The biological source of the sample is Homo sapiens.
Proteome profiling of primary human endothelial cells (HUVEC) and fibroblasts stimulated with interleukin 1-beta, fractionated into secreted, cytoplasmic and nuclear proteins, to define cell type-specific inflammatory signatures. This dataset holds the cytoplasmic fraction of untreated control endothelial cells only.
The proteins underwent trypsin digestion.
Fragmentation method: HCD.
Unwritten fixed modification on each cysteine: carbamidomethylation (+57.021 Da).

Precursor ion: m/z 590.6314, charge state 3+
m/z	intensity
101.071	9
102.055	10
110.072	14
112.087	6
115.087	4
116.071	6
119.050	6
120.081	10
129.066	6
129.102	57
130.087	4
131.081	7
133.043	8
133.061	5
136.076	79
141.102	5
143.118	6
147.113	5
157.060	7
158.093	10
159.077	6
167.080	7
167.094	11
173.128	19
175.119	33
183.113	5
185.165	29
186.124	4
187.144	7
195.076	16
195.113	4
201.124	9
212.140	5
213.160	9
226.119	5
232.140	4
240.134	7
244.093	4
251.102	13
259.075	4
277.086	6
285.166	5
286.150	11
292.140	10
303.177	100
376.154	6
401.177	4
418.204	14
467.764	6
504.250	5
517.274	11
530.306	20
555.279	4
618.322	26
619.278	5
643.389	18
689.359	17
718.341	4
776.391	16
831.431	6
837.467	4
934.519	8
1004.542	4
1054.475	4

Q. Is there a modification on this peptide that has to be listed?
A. Yes, specifically oxidation on M4.

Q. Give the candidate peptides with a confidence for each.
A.
- IVKM[Oxidation]EVDYSATVDQR (high)

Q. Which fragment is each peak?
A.
175.119: y1
303.177: y2
418.204: y3
517.274: y4
618.322: y5
689.359: y6
776.391: y7
1054.475: y9
213.160: b2
831.431: b7
158.093: y1-NH3
285.166: y2-H2O
286.150: y2-NH3
401.177: y3-NH3
185.165: a2
131.081: internal SA-CO
159.077: internal SA
173.128: internal TV-CO
183.113: internal TV-H2O
201.124: internal TV
244.093: internal DQ
251.102: internal YS
259.075: internal M[Oxidation]E-H2O
277.086: internal M[Oxidation]E
376.154: internal M[Oxidation]EV
504.250: internal VKM[Oxidation]E
101.071: Imm-Q
102.055: Imm-E
112.087: Imm-R-NH3
136.076: Imm-Y